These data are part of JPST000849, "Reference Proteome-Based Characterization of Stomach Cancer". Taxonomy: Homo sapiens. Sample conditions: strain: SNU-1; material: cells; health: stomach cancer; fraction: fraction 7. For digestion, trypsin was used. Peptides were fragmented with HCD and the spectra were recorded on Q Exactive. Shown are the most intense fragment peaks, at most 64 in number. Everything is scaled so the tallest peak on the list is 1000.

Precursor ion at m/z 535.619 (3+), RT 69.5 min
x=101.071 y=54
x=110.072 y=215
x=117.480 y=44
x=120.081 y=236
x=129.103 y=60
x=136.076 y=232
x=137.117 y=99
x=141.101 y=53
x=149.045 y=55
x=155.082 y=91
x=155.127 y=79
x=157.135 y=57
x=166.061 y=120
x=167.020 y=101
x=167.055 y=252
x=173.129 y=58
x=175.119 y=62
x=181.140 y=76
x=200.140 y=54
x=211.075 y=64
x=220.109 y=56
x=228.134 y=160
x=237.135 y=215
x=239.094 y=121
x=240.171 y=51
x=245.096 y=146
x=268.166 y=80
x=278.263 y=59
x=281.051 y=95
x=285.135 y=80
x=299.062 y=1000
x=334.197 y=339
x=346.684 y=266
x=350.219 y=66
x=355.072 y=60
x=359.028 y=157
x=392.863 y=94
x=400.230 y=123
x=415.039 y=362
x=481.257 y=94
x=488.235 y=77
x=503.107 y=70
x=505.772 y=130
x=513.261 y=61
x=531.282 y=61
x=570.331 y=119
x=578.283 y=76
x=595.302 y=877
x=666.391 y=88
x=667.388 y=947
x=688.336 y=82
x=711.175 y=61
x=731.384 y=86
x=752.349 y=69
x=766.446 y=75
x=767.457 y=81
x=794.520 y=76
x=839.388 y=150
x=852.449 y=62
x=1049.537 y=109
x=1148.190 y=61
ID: VHLMNPM[Oxidation]VPGLTGSK[Label:13C(6)15N(2)] - 99%
Mods: oxidation on M7 and a heavy SILAC label on K15; Monoisotopic mass: 1603.8306 Da; Measured neutral mass: 1603.835 Da; Residues whose order the peaks leave open: V1-H2, G10-L11, T12-S14
Labelled peaks: 110.072 is Imm-H, 137.117 is y1-H2O, 155.082 is int PG, 155.127 is y1, 237.135 is b2, 245.096 is int PM[Oxidation], 268.166 is int PGL, 334.197 is y7++, 346.684 is b6++, 350.219 is b3, 400.230 is y4, 481.257 is b4, 505.772 is y10++, 570.331 is y6, 578.283 is b5-NH3, 595.302 is b5, 667.388 is y7, 766.446 is y8, 839.388 is b7